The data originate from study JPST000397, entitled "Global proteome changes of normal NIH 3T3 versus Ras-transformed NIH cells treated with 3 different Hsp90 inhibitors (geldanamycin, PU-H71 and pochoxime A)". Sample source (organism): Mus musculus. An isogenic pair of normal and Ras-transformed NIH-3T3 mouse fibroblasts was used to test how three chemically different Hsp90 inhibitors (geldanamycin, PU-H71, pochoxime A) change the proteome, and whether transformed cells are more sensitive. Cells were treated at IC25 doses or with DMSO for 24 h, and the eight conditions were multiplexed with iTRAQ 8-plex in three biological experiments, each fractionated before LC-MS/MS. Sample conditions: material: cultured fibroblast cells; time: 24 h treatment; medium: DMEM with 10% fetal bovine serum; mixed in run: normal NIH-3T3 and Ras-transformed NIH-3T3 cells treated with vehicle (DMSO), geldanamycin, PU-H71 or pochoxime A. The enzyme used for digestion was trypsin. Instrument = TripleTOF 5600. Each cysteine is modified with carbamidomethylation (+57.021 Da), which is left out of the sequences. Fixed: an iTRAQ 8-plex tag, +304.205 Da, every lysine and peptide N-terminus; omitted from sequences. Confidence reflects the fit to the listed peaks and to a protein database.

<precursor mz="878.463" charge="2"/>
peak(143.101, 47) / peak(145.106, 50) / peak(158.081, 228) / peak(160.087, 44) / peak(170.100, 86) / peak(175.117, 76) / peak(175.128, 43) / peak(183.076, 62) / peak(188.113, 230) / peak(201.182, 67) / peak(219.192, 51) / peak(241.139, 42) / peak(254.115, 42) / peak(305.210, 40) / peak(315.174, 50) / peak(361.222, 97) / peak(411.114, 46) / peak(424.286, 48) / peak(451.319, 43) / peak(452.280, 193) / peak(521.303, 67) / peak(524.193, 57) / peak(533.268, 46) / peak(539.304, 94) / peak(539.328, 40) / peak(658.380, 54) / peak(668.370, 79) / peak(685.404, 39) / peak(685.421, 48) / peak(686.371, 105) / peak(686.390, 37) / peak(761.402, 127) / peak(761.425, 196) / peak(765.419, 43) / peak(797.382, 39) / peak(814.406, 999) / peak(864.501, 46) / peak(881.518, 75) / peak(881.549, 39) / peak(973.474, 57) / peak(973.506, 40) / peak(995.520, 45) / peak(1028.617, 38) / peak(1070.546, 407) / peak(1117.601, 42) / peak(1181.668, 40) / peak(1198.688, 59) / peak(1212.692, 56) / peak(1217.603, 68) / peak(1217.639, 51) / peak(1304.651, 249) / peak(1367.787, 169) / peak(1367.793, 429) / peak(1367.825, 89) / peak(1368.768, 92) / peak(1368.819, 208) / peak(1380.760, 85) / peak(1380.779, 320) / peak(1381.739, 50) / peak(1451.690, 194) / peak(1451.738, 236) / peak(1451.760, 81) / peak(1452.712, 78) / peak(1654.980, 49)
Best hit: FSFPPDTVIGSER
Probability: 0.99
Mods: only the fixed ones
Theoretical neutral mass: 1754.9146 Da
Share of listed intensity explained: 24%
Backbone bonds with an ion: 6 of 12
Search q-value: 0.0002
Taxon: Mus musculus
Precursor neutral mass: 1754.911 Da
Fragment assignments:
peak(143.101, 47) ? / peak(145.106, 50) ? / peak(158.081, 228) ? / peak(160.087, 44) ? / peak(170.100, 86) ? / peak(175.117, 76) y1 / peak(175.128, 43) ? / peak(183.076, 62) ? / peak(188.113, 230) ? / peak(201.182, 67) ? / peak(219.192, 51) ? / peak(241.139, 42) ? / peak(254.115, 42) ? / peak(305.210, 40) ? / peak(315.174, 50) ? / peak(361.222, 97) ? / peak(411.114, 46) ? / peak(424.286, 48) a1 / peak(451.319, 43) ? / peak(452.280, 193) b1 / peak(521.303, 67) b2-H2O / peak(524.193, 57) ? / peak(533.268, 46) ? / peak(539.304, 94) b2 / peak(539.328, 40) ? / peak(658.380, 54) a3 / peak(668.370, 79) b3-H2O / peak(685.404, 39) ? / peak(685.421, 48) ? / peak(686.371, 105) ? / peak(686.390, 37) b3 / peak(761.402, 127) ? / peak(761.425, 196) y7 / peak(765.419, 43) b4-H2O / peak(797.382, 39) ? / peak(814.406, 999) ? / peak(864.501, 46) ? / peak(881.518, 75) ? / peak(881.549, 39) ? / peak(973.474, 57) ? / peak(973.506, 40) y9 / peak(995.520, 45) b6 / peak(1028.617, 38) ? / peak(1070.546, 407) y10 / peak(1117.601, 42) ? / peak(1181.668, 40) ? / peak(1198.688, 59) ? / peak(1212.692, 56) ? / peak(1217.603, 68) y11 / peak(1217.639, 51) ? / peak(1304.651, 249) y12 / peak(1367.787, 169) ? / peak(1367.793, 429) ? / peak(1367.825, 89) ? / peak(1368.768, 92) ? / peak(1368.819, 208) ? / peak(1380.760, 85) ? / peak(1380.779, 320) ? / peak(1381.739, 50) ? / peak(1451.690, 194) ? / peak(1451.738, 236) ? / peak(1451.760, 81) ? / peak(1452.712, 78) ? / peak(1654.980, 49) ?